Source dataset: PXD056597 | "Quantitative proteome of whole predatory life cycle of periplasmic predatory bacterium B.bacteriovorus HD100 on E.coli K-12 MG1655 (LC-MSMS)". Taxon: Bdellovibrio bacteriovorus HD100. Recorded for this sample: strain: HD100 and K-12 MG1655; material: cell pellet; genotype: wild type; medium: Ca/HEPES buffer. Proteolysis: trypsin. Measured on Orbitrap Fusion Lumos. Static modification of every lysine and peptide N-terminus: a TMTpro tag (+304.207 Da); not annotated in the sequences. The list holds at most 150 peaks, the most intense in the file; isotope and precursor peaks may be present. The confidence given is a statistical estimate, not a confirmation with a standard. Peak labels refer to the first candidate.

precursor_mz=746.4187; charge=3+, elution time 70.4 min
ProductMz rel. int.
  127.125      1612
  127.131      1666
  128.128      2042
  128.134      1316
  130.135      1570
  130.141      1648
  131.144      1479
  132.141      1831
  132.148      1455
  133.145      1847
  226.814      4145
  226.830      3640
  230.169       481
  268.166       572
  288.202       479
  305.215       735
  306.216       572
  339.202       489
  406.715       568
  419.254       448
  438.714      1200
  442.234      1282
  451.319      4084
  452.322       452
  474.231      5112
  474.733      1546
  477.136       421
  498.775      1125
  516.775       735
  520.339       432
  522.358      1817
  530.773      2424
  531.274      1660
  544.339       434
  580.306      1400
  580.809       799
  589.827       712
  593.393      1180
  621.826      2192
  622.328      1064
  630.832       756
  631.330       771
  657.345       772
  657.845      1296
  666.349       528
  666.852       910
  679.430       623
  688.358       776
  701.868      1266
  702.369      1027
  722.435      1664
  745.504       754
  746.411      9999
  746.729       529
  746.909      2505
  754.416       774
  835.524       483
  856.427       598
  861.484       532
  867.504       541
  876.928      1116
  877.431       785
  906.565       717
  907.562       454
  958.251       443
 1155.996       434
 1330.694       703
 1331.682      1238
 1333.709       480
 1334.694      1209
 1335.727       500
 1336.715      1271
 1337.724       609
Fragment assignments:
- 474.231: b6++
- 451.319: y1+
- 530.773: b7++
- 621.826: b9-H2O++
- 128.128: reporter
- 133.145: reporter
- 132.141: reporter
- 522.358: y2+
- 127.131: reporter
- 722.435: y4+
- 531.274: b7++ iso1
- 130.141: reporter
- 127.125: reporter
- 130.135: reporter
- 474.733: b6++ iso1
- 131.144: reporter
- 132.148: reporter
- 580.306: b8++
- 128.134: reporter
- 701.868: b11++
- 1331.682: b10+
- 438.714: b5++
- 593.393: y3+
- 622.328: b9-H2O++ iso1
- 702.369: b11++ iso1
- 580.809: b8++ iso1
- 657.345: b10-H2O++
- 631.330: b9++ iso1
- 630.832: b9++
- 305.215: tag ion
- 666.349: b10++
- 835.524: y5+
- 452.322: y1+ iso1
Shortlist:
1) TM[Oxidation]HEGALVTAAIEAAK	0.99
Chemical formula: C85[13C]14H167N21[15N]4O30S | Monoisotopic mass: 2236.2382 Da | Precursor error: -1.8 ppm | Share of listed intensity explained: 53% | Cleavages seen: 11 of 15 | Protein match: DUF4442 domain-containing protein (Bd3581, Q6MHG4) | Residues: 105-120 | Observed mass: 2236.234 Da